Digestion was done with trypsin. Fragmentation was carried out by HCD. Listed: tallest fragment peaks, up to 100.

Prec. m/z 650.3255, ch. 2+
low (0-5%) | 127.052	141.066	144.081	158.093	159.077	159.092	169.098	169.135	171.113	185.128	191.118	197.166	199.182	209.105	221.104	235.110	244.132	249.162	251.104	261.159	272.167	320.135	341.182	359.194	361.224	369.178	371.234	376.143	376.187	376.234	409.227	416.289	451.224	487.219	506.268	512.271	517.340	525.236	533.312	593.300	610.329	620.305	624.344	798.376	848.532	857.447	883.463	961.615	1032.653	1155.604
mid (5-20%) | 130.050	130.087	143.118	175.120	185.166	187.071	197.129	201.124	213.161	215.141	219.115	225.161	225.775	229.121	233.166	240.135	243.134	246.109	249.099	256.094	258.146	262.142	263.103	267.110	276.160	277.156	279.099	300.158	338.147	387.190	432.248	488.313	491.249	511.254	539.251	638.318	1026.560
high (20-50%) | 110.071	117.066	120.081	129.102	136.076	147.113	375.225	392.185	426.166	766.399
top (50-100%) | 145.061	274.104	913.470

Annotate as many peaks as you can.
a2+ = 117.066, imm F = 120.081, b2-H2O+ = 127.052, y1-H2O+ = 129.102, y1-NH3+ = 130.087, imm Y = 136.076, b2+ = 145.061, y1+ = 147.113, int. GE-CO = 159.077, int. IV-CO = 185.166, int. GE = 187.071, int. VE-CO = 201.124, int. IV = 213.161, int. EL-CO = 215.141, int. VE = 229.121, int. LF-CO = 233.166, int. FD-CO = 235.110, int. EL = 243.134, a3+ = 246.109, int. YI-CO = 249.162, int. DY-CO = 251.104, b3-H2O+ = 256.094, y2-H2O+ = 258.146, int. LF = 261.159, int. FD = 263.103, b3+ = 274.104, y2+ = 276.160, int. YI = 277.156, int. DY = 279.099, int. GEL = 300.158, a4+ = 359.194, b4-H2O+ = 369.178, y3+ = 375.225, int. LFD = 376.187, b4+ = 387.190, int. DYI = 392.185, int. FDY = 426.166, y4+ = 488.313, int. DYIV = 491.249, int. LFDY = 539.251, y6+ = 766.399, y7+ = 913.470, y8+ = 1026.560, y9+ = 1155.604

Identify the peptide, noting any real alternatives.
SGELFDYIVEK (prob. 99%)